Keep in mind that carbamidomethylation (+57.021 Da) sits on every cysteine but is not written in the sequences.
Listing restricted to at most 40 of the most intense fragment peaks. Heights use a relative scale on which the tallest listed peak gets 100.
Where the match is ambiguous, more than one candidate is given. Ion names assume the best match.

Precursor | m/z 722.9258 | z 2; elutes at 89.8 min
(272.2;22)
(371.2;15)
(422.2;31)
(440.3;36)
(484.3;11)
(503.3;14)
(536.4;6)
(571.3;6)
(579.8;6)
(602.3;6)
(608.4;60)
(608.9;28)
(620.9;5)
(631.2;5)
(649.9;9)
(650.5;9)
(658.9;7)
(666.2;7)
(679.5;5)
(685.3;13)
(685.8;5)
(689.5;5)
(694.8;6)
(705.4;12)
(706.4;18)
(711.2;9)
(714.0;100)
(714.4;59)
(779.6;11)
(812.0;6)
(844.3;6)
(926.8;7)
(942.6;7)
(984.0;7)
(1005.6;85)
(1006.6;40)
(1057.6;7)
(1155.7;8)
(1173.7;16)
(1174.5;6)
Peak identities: 272.2 is y2 +PR, 371.2 is y3 +V, 484.3 is y4 +L, 779.6 is y7 +PVV, 1005.6 is y9 +PE, 503.3 is y9^2+, 608.4 is y11^2+ +PL, 658.9 is y12^2+ +T, 440.3 is b5, 666.2 is b7 +PE, 1173.7 is b12, 649.9 is y12-18^2+, 422.2 is b5-18, 1057.6 is b11-17, 1155.7 is b12-18, 714.0 is parent-18^2+, 1006.6 is y9 isotope
Best candidate: AGTPLPEPVVLVPR - almost certain
Modified residues: none
Chemical formula: C67H113N17O18
Theoretical neutral mass: 1443.8449 Da
Error: -5.5 ppm
Matched intensity: 66%
Protein match: methionine--tRNA ligase (AB1Y20_017684, A0AB34JMC9)
Position in protein: 561-574
Species: Prymnesium parvum
Neutral mass: 1443.837 Da
Order not fixed by the main ion series: A1-G2, P4-L5, P6-E7, P8-V10, P13-R14

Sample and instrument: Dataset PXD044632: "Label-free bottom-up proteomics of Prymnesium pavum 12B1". organism=Prymnesium parvum. Sample details: strain: 12B1; material: lyophilized cell pellet; extract: tryptic peptides (urea/SDS lysate). Protease for the digest: trypsin. Acquisition: CID on Orbitrap Fusion. The fragment scans are low resolution (about ±0.5 m/z).